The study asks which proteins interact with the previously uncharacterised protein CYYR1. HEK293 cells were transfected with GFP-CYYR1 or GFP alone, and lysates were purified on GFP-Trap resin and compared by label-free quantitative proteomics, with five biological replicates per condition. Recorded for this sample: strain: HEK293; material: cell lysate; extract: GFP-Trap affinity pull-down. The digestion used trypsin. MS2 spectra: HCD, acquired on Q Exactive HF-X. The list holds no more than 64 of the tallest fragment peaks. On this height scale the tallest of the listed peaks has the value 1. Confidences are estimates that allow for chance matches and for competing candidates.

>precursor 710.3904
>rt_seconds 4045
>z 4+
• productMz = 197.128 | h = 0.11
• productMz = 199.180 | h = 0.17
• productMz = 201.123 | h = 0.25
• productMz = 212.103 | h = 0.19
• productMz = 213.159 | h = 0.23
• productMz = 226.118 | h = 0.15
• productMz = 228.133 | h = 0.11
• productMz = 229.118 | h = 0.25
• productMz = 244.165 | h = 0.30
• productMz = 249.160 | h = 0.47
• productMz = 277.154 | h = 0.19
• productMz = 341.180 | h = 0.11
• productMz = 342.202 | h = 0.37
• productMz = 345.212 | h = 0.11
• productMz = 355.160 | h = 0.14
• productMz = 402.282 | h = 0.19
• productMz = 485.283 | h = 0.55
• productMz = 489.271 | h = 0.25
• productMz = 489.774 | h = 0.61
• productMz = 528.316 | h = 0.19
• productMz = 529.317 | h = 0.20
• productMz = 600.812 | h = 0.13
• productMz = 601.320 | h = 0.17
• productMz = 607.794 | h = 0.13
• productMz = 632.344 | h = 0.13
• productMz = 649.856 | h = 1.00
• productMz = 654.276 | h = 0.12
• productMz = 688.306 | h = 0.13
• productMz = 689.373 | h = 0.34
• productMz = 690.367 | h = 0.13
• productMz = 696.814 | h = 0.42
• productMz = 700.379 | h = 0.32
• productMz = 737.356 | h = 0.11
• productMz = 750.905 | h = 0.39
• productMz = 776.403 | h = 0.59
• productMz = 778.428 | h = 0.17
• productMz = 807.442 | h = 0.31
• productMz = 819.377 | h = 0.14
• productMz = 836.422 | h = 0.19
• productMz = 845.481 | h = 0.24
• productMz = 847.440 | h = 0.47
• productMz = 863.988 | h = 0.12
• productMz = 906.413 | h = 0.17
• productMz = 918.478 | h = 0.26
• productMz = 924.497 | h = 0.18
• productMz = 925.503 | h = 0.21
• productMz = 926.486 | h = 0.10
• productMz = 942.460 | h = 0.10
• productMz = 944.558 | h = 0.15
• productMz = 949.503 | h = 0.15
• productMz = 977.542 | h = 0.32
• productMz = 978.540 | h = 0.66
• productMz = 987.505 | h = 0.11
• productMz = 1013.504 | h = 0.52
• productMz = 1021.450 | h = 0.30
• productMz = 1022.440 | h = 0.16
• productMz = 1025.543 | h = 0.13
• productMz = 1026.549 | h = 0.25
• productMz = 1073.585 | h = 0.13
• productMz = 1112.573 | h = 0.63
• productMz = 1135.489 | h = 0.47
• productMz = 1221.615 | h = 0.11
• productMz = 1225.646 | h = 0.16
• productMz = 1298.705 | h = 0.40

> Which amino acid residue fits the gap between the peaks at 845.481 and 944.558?
Gap 99.077: valine (V), residue mass 99.068.

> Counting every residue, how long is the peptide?
Number of residues: 26.

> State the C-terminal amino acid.
K = lysine.

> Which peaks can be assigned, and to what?
402.282,y3
845.481,y7
944.558,y8
1073.585,y9
1298.705,y11
649.856,y11++
700.379,y12++
750.905,y13++
807.442,y14++
863.988,y15++
977.542,y18++
277.154,b2
942.460,b9
1013.504,b10
1112.573,b11
1225.646,b12
1026.549,y19-NH3++
249.160,a2
228.133,internal GAV
355.160,internal PQE

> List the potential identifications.
YLATAHIDGAVIITTPQEVSLQDVRK (99%)

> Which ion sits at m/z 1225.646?
Assignment for m/z 1225.646: b12, i.e. the first 12 residues (YLATAHIDGAVI), charge 1+.

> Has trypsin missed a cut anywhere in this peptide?
The chain stayed uncut after R25, which makes 1.

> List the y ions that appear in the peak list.
y3, y7, y8, y9, y11, y12, y13, y14, y15 and y18.